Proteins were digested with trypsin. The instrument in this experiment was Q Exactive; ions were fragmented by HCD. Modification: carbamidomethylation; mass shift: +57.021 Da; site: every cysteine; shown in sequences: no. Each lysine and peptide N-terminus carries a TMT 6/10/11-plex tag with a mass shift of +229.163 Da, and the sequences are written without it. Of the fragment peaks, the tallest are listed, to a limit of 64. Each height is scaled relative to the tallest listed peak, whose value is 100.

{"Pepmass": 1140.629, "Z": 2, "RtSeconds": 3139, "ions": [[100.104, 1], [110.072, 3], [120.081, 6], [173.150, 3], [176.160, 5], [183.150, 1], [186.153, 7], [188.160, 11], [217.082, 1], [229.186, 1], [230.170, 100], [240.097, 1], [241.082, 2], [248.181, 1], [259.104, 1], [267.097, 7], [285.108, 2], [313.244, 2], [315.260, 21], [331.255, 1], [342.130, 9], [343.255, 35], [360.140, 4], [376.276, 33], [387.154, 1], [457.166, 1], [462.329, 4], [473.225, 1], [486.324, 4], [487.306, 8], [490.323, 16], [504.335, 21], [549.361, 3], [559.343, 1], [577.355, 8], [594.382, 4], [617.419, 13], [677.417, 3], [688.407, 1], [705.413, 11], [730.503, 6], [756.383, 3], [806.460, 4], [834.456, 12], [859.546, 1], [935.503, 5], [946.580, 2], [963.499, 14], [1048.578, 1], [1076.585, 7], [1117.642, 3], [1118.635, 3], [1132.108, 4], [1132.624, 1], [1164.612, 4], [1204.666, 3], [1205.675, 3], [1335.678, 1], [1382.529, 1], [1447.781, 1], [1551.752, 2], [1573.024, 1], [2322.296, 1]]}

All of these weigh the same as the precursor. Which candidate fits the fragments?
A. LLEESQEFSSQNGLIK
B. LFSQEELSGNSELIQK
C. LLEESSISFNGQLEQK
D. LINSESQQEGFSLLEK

Best fit: B

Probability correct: 0.99
Peak annotations:
* 230.170 = whole tag
* 343.255 = b1
* 376.276 = y1
* 315.260 = a1
* 504.335 = y2
* 490.323 = b2
* 963.499 = b6
* 617.419 = y3
* 834.456 = b5
* 705.413 = b4
* 577.355 = b3
* 487.306 = y2-NH3
* 1076.585 = b7
* 730.503 = y4
* 120.081 = imm F
* 935.503 = a6
* 1132.108 = precursor-NH3++
* 486.324 = y2-H2O
* 462.329 = a2
* 806.460 = a5
* 1205.675 = y9 isotope
* 1117.642 = y8
* 677.417 = a4
* 1204.666 = y9
* 549.361 = a3
* 946.580 = y6
* 859.546 = y5
* 387.154 = int. QEE
* 259.104 = int. SGN
* 559.343 = b3-H2O
* 217.082 = int. SE